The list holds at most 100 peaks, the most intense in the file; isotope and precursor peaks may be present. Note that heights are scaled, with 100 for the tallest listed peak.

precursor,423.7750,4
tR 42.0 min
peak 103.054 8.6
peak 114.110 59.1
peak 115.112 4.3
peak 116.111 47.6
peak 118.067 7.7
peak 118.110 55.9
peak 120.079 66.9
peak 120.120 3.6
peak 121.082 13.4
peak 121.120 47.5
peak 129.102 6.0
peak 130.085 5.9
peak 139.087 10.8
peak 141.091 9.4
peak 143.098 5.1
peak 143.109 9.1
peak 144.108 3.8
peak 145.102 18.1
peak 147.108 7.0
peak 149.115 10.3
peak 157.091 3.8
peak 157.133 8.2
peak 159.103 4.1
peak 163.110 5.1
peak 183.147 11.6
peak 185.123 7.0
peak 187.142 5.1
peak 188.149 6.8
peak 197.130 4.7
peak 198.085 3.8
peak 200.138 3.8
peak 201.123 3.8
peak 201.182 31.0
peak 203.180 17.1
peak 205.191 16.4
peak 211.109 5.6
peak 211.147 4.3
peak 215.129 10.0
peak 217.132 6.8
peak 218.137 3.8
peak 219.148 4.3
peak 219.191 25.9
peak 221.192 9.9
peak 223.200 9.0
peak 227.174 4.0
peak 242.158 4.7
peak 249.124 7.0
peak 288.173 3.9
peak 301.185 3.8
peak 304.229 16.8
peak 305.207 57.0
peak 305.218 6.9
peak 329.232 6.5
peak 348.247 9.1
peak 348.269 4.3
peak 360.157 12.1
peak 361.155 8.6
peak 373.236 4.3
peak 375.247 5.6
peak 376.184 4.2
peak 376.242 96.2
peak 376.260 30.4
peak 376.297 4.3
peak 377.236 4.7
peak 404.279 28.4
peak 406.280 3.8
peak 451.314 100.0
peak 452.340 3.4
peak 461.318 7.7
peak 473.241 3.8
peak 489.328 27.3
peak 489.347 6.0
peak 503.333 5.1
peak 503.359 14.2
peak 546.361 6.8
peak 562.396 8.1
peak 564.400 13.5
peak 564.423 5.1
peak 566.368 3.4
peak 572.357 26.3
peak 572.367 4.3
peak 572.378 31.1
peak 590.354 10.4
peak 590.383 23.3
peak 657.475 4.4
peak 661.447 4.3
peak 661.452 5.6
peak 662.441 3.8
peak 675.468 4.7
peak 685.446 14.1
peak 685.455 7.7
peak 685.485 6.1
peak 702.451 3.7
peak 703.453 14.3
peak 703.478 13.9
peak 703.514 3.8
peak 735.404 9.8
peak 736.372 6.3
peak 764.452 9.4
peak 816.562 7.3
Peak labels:
- 451.314: y(1) +K[iTRAQ8plex]
- 564.400: y(2) +L
- 661.452: y(3) +P
- 376.242: b(1) +[iTRAQ8plex]-A
- 489.328: b(2) +L
- 590.383: b(3) +T
- 703.453: b(4) +L
- 816.562: b(5) +I
- 572.367: b(3)-H2O
- 685.455: b(4)-H2O
- 348.247: a(1)
- 562.396: a(3)
- 675.468: a(4)
- 114.110: reporter ion
- 115.112: reporter ion
- 116.111: reporter ion
- 118.110: reporter ion
- 120.120: reporter ion
- 121.120: reporter ion
Best match: [iTRAQ8plex]-ALTLIAGSPLK[iTRAQ8plex] (0.99)
Mods: an iTRAQ 8-plex tag on the N-terminus and an iTRAQ 8-plex tag on K11; Chemical formula: C64[13C]14H138N18[15N]2O20; Error: -5.8 ppm; Backbone bonds with an ion: 8 of 10; Protein's organism: Felis catus; Precursor neutral mass: 1691.071 Da

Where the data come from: Species of origin: Felis catus. Sample conditions: time: 7 days post-infection. The protease used was trypsin. Run on TripleTOF 5600.